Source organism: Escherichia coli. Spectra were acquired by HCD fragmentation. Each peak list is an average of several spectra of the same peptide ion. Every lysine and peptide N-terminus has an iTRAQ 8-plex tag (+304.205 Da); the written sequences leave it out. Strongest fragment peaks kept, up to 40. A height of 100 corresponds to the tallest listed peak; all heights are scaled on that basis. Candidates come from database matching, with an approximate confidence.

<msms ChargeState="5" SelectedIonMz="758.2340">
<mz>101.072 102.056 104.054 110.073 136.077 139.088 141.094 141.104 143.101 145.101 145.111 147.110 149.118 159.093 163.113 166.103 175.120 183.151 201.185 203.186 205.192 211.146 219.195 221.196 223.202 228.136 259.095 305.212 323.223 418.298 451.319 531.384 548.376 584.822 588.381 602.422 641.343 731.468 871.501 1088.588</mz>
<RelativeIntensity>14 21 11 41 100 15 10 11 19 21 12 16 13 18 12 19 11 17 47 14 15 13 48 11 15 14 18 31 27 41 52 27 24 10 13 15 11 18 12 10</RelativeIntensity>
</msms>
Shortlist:
- LLAEAGYTADKPLTINLLYNTSDLHK | high
Formula: C151[13C]21H280N41[15N]3O50
Calculated monoisotopic mass: 3786.1336 Da
Matched intensity: 44%
Bonds covered: 8 of 25
Source protein: Periplasmic oligopeptide-binding protein OppA (oppA, P23843)
Protein positions: 373-398
Species: Escherichia coli
Order taken from the database: A5-K11, P12-L18, Y19-L24
Annotated peaks:
y1: 451.319
y2: 588.381
y8^2+: 641.343
b1: 418.298
b2: 531.384
b3: 602.422
b4: 731.468
b11^2+: 871.501
Imm-E: 102.056
Imm-H: 110.073
Imm-Y: 136.077
intact tag: 305.212